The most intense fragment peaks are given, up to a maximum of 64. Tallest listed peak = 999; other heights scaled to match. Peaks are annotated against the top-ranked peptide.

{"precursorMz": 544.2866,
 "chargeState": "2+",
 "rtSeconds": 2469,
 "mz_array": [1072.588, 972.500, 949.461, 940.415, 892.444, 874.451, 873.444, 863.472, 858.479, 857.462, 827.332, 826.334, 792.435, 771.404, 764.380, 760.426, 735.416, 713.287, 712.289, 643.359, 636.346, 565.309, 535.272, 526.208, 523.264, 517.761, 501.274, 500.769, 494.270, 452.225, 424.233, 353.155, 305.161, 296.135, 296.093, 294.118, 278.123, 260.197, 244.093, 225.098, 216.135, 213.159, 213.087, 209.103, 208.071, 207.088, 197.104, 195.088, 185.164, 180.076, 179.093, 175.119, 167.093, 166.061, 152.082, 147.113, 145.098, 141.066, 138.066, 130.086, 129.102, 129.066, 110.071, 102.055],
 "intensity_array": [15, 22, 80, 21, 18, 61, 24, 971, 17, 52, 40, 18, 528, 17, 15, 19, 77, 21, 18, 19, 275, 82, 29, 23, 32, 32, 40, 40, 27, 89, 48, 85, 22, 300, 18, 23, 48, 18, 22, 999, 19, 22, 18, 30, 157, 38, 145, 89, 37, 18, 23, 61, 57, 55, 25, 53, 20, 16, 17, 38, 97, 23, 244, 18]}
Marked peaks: 175.119 is y1 +R, 494.270 is y4 +TAF, 565.309 is y5 +A, 636.346 is y6 +A, 735.416 is y7 +V, 792.435 is y8 +G, 863.472 is y9 +A, 500.769 is y10++ +H, 225.098 is b2 +SH, 296.135 is b3 +A, 353.155 is b4 +G, 452.225 is b5 +V, 523.264 is b6 +A, 305.161 is y2-NH3, 207.088 is b2-H2O, 278.123 is b3-H2O, 197.104 is a2, 424.233 is a5, 129.066 is internal-AG, 209.103 is internal-HA, 110.071 is imm(H), 501.274 is y10++ isotope
Ranked matches:
* SHAGVAATAFR	99%
Explained intensity: 75%
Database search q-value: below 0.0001
Neutral mass: 1086.559 Da

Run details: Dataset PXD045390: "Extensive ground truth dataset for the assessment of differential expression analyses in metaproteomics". Cleaved with trypsin. Precursors were fragmented using HCD; instrument: Orbitrap Exploris 480.